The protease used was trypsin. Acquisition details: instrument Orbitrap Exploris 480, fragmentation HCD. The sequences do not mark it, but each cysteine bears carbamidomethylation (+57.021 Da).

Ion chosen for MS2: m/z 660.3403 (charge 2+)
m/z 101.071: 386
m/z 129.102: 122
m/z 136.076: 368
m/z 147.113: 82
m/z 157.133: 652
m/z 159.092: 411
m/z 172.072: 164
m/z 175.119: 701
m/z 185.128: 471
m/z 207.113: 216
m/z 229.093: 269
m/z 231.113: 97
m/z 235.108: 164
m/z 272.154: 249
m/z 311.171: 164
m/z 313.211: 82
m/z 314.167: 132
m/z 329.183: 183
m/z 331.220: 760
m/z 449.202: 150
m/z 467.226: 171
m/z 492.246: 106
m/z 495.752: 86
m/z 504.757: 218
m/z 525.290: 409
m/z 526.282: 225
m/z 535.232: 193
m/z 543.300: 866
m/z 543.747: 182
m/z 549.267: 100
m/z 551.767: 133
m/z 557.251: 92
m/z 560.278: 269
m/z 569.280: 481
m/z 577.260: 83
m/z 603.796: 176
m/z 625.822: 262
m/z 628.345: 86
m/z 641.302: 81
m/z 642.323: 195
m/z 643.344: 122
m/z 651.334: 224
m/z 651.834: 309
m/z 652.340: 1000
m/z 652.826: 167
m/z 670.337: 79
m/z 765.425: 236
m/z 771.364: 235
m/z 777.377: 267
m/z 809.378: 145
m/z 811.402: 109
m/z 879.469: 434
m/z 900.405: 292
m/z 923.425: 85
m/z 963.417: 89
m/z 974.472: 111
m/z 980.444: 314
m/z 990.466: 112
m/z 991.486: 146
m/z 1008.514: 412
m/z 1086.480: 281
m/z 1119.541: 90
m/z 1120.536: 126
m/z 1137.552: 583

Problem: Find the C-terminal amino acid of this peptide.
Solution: Arginine, symbol R.

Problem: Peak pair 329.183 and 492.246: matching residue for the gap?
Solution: The match is tyrosine (Y): gap 163.063, residue mass 163.063.

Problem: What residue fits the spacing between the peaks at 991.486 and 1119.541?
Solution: The gap equals 128.055 and corresponds to glutamine (Q), which has a residue mass of 128.059.

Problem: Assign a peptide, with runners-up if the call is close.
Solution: LSQYGIDPDRR
Estimated confidence: 0.99

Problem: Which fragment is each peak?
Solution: 101.071 -> Imm-Q; 136.076 -> Imm-Y; 175.119 -> y1; 311.171 -> b3-H2O; 313.211 -> y2-H2O; 329.183 -> b3; 331.220 -> y2; 449.202 -> internal-YGID; 492.246 -> b4; 525.290 -> y4-H2O; 543.300 -> y4; 549.267 -> b5; 551.767 -> y9-NH3++; 560.278 -> y9++; 603.796 -> y10++; 641.302 -> y5-NH3; 651.334 -> parent-H2O++; 651.834 -> parent-NH3++; 777.377 -> b7; 811.402 -> y7-NH3; 974.472 -> y8-NH3; 991.486 -> y8; 1119.541 -> y9
Probable co-eluting peptide: YAWEEAEHASK [z=2] - 147.113 -> y1; 235.108 -> b2; 642.323 -> y6; 771.364 -> y7; 900.405 -> y8; 1086.480 -> y9